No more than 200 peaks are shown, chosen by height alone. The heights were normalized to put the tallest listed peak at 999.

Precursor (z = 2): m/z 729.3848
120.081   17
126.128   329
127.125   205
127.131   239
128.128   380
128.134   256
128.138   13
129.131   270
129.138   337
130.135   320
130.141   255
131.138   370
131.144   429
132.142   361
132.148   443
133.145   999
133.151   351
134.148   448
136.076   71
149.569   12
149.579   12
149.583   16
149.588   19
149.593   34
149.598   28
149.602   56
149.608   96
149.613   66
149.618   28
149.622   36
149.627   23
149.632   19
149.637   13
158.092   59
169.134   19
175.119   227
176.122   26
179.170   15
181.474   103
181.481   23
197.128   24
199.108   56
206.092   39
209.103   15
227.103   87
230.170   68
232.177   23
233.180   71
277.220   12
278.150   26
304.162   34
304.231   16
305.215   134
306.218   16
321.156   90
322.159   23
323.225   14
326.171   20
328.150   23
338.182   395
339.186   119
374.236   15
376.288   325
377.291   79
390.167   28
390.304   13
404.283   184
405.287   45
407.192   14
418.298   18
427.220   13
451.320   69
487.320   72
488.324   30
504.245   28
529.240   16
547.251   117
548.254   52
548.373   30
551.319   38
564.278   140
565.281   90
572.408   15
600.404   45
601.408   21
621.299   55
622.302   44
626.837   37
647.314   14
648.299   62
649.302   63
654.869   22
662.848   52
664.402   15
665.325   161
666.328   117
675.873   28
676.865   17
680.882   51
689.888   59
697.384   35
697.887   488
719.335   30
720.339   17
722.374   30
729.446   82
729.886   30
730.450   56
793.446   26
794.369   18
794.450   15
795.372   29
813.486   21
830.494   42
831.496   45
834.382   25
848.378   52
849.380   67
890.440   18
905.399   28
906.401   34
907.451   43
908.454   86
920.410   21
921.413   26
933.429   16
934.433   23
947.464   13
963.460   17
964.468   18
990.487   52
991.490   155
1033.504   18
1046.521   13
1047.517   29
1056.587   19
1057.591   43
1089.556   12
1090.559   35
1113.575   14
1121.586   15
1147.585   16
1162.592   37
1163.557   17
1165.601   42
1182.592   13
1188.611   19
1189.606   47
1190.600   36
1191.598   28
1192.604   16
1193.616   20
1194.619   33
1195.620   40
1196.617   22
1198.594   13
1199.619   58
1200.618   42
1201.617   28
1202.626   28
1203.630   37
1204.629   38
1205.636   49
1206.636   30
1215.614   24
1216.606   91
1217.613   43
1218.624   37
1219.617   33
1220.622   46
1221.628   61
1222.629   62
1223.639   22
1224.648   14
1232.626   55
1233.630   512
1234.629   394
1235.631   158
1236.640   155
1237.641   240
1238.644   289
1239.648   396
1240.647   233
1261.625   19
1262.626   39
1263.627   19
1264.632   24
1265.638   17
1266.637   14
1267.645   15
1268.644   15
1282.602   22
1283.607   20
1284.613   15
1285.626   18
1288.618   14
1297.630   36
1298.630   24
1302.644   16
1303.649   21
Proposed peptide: [+304.2071]-VM[+15.9949]LETPEYR, 0.99
PTMs: a TMTpro tag on the N-terminus and oxidation on M2
Chemical formula: C58[13C]7H105N13[15N]2O20S
Calculated monoisotopic mass: 1456.7557 Da
Error: -0.4 ppm
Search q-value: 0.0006
Peak assignments:
ion	m/z
reporter	133.145
reporter	134.148
reporter	132.148
reporter	131.144
y2	338.182
reporter	128.128
reporter	131.138
reporter	132.142
reporter	133.151
reporter	129.138
reporter	126.128
a1	376.288
reporter	130.135
reporter	129.131
reporter	128.134
reporter	130.141
reporter	127.131
y1	175.119
reporter	127.125
b1	404.283
y5	665.325
y4	564.278
tag ion	305.215
y2 iso1	339.186
y4-NH3	547.251
y5 iso1	666.328
y4 iso1	565.281
y2-NH3	321.156
b4-CH4SO	729.446
a1 iso1	377.291
b2-CH4SO	487.320
imm. Y	136.076
y5-NH3	648.299
y1-NH3	158.092
b4-CH4SO iso1	730.450
y8-CH4SO	990.487
y4-NH3 iso1	548.254
b1 iso1	405.287
b3-CH4SO	600.404
y7	907.451
b5-CH4SO	830.494
b2	551.319
prec-CH4SO²⁺	697.384
b2-CH4SO iso1	488.324
int. M[+15.9949]LE	390.167
b4	793.446
y1 iso1	176.122
y2-NH3 iso1	322.159
int. ETP	328.150
b3-CH4SO iso1	601.408
b7-CH4SO	1056.587
y6	794.369
tag ion iso1	306.218
b3	664.402
b4 iso1	794.450
y5-H2O	647.314
reporter	128.138

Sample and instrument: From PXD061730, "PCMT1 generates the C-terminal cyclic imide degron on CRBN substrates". Species in the dataset: Homo sapiens and Mus musculus. Conditions of this sample: run type: fraction series; material: hippocampus; tmt channels: wild type and Crbn knockout mice (4 each); fraction: 4. Protease: trypsin. Fragmentation was carried out by HCD, with Orbitrap Eclipse as the instrument.